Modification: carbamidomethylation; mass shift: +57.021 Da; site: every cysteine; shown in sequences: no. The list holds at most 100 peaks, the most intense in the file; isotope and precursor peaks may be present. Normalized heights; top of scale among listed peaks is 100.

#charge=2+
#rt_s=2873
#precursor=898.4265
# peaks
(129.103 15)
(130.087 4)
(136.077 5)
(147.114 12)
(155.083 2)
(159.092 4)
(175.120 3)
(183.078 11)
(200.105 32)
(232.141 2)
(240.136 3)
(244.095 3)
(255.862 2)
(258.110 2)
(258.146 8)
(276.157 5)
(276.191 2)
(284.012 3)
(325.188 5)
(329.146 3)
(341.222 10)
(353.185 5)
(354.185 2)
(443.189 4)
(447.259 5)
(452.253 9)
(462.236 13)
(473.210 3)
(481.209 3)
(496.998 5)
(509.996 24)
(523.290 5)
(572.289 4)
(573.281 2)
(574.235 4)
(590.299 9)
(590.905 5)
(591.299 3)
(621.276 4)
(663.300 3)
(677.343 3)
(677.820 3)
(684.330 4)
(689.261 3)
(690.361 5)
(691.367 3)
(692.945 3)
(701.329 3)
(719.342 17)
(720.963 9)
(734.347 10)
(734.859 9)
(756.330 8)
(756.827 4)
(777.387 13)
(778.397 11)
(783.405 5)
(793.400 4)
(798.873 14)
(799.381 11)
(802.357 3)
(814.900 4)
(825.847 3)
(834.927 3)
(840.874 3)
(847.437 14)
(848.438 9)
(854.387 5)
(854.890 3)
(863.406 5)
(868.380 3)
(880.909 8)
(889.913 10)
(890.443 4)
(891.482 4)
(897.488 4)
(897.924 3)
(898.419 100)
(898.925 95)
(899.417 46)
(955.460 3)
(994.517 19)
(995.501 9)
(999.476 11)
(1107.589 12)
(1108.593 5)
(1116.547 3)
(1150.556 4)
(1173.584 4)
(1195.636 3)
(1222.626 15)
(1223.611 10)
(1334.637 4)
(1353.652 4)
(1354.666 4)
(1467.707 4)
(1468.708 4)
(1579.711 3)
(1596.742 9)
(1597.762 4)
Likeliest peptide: AQENMDLFKEQWEK, 0.99
Elemental formula: C79H118N20O26S
Mass error: +7.7 ppm
Backbone bonds with an ion: 12 of 13
Observed mass: 1794.838 Da
Order not fixed by the main ion series: A1-Q2
Fragment assignments: y1 = 147.114 | y2 = 276.157 | y3 = 462.236 | y4 = 590.299 | y5 = 719.342 | y6 = 847.437 | y7 = 994.517 | y8 = 1107.589 | y9 = 1222.626 | y10 = 1353.652 | y10^2 = 677.343 | y11 = 1467.707 | y11^2 = 734.347 | y12 = 1596.742 | y12^2 = 798.873 | b2 = 200.105 | b3 = 329.146 | b4 = 443.189 | b5 = 574.235 | b6 = 689.261 | b7 = 802.357 | b11 = 1334.637 | y1-H2O = 129.103 | y1-NH3 = 130.087 | y2-H2O = 258.146 | y4-H2O = 572.289 | y4-NH3 = 573.281 | y5-H2O = 701.329 | y12-NH3 = 1579.711 | y13-NH3^2 = 854.387 | b2-NH3 = 183.078 | parent-NH3^2 = 889.913 | int(EN) = 244.095 | int(QE) = 258.110 | imm. W = 159.092 | y4 isotope = 591.299 | y12^2 isotope = 799.381 | y6 isotope = 848.438 | y13-NH3^2 isotope = 854.890 | y8 isotope = 1108.593 | y10 isotope = 1354.666 | y11 isotope = 1468.708

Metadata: Sample origin: Homo sapiens. Fragmented by HCD.